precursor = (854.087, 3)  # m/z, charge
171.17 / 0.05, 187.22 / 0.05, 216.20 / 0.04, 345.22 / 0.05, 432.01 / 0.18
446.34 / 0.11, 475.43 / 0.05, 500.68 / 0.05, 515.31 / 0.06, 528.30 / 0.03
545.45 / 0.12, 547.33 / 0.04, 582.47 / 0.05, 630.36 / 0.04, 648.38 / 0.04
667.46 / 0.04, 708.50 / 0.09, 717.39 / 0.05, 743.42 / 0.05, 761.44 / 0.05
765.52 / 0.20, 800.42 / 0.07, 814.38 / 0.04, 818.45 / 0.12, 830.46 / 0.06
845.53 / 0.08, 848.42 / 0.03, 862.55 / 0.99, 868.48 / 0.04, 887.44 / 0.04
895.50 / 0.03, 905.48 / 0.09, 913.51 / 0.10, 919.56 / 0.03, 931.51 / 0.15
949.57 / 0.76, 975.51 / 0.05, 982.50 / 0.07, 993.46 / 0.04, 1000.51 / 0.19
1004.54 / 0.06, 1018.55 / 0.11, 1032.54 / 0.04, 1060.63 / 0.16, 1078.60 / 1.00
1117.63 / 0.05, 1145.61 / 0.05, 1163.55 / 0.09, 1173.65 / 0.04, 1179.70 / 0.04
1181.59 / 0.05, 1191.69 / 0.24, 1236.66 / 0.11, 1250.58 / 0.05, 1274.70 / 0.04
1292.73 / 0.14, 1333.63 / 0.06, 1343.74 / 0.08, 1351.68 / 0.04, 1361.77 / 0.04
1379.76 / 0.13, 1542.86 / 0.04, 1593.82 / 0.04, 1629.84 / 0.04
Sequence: AVSQESDTLSYSTIESPGYVGTIR, probability 0.99
PTMs: none
Chemical formula: C110H174N28O42
Calculated monoisotopic mass: 2559.2340 Da
Matched intensity: 79%
Cleavages seen: 16 of 23
Observed mass: 2559.239 Da
Order not fixed by the main ion series: A1-V2, S3-E5, S6-D7, G21-R24
Matched peaks: 1078.60: y10 | 862.55: y8 | 949.57: y9 | 1191.69: y11 | 765.52: y7 | 1000.51: b10-H2O | 432.01: y8^2 | 1060.63: y10-H2O | 931.51: b9 | 1292.73: y12 | 1379.76: y13 | 545.45: y5 | 818.45: b8 | 1018.55: b10 | 446.34: y4 | 913.51: b9-H2O or y17-H2O^2 | 708.50: y6 | 1163.55: b11-H2O | 845.53: y8-NH3 | 800.42: b8-H2O | 515.31: b5 | 475.43: y9^2 | 717.39: b7 | 1181.59: b11 | 1250.58: b12-H2O | 171.17: b2 | 1351.68: b13-H2O | 1361.77: y13-H2O | 1629.84: y15 | 1593.82: b15-H2O | 1542.86: y14 | 1173.65: y11-H2O | 1274.70: y12-H2O | 528.30: y5-NH3

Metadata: Conditions of this sample: run type: fraction series; organism: Candidatus Nanohaloarchaeum antarcticus with Halorubrum lacusprofundi (enrichment co-culture); material: cells (whole cell protein extract); extract: SDS-PAGE gel slice, in-gel trypsin digest; fraction: gel slice below 52 kDa. Digestion protease: trypsin. The peptides were measured on Orbitrap Fusion Lumos. Fragment masses are of low resolution, good to about 0.5 m/z.